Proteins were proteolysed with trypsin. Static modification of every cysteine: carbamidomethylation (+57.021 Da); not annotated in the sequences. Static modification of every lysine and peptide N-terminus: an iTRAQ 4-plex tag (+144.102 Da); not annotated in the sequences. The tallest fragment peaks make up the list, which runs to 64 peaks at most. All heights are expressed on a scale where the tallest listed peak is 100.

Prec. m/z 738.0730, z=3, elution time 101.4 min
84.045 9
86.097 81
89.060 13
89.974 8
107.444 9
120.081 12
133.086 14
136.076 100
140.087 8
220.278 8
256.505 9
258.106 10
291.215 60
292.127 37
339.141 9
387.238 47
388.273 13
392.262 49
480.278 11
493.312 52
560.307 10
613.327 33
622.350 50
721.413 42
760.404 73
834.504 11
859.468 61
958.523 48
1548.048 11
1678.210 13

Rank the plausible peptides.
ELPEFVVYQEIVETTK (confidence 0.99)

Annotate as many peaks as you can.
y1 (291.215), y2 (392.262), y3 (493.312), y4 (622.350), y5 (721.413), y6 (834.504), b2 (387.238), b4 (613.327), b5 (760.404), b6 (859.468), b7 (958.523), int(QE) (258.106), int(YQ) (292.127), E-H2O immonium (84.045), L/I immonium (86.097), F immonium (120.081), Y immonium (136.076)

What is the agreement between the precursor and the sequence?
Theoretical m/z 738.0712; mass error +2.4 ppm.

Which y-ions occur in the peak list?
y1, y2, y3, y4, y5 and y6.